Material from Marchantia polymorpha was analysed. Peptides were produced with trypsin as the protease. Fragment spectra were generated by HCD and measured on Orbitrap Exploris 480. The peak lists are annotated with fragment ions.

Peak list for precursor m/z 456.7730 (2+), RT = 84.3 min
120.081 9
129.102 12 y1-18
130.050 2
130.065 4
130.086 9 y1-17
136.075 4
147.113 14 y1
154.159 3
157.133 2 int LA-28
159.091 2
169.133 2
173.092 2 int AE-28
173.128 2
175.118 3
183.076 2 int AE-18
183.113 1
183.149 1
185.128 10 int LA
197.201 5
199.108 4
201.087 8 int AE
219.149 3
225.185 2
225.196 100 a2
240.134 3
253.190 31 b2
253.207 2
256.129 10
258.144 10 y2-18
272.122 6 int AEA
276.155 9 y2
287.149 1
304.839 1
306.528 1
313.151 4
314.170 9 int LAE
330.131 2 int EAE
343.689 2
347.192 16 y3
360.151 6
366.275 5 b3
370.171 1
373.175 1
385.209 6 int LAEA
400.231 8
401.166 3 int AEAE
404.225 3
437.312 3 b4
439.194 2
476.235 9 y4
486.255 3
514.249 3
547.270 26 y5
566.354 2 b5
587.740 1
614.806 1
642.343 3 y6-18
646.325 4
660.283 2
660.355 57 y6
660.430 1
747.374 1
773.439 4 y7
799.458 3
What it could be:
1. [+26.0157]-LLLAEAEK | 75%